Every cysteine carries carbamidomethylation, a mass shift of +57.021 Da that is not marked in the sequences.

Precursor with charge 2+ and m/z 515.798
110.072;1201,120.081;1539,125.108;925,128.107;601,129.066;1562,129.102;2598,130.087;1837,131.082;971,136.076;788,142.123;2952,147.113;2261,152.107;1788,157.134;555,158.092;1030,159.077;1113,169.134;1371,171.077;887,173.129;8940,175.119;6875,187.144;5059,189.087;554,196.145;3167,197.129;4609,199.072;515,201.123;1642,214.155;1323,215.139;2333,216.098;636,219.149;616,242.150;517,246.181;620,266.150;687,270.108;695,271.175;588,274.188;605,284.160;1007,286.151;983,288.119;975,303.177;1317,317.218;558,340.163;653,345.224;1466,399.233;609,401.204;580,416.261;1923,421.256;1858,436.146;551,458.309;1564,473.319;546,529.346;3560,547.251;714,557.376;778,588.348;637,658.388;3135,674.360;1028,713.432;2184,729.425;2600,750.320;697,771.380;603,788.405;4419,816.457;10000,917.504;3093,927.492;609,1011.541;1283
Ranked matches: {"LTSAELLQR": 0.99}
Formula: C44H79N13O15; Monoisotopic mass: 1029.5819 Da; Explained intensity: 49%; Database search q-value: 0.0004; Measured neutral mass: 1029.581 Da
Labelled peaks: 816.457 (y7); 175.119 (y1); 187.144 (a2); 197.129 (b2-H2O); 529.346 (y4); 658.388 (y5); 917.504 (y8); 729.425 (y6); 215.139 (b2); 416.261 (y3); 214.155 (internal LQ-CO); 303.177 (y2); 159.077 (internal SA); 158.092 (y1-NH3); 284.160 (b3-H2O); 286.151 (y2-NH3); 288.119 (internal SAE); 131.082 (internal SA-CO); 171.077 (internal TS-H2O); 270.108 (internal SAE-H2O); 399.233 (y3-NH3); 401.204 (internal SAEL); 189.087 (internal TS); 242.150 (internal LQ)

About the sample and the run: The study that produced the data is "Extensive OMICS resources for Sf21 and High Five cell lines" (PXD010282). Species listed for the study: Spodoptera frugiperda and Trichoplusia ni. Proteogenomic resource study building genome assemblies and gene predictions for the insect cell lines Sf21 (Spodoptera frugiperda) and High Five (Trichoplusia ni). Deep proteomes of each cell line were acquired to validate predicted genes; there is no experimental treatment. Recorded for this sample: strain: Sf21; material: cells; extract: tryptic peptides, high pH reversed-phase prefractionated; method: MaxQuant Andromeda peak list, HCD FTMS. Proteins were proteolysed with trypsin. Processing: isotope clusters collapsed and converted to charge 1; other peaks left as measured.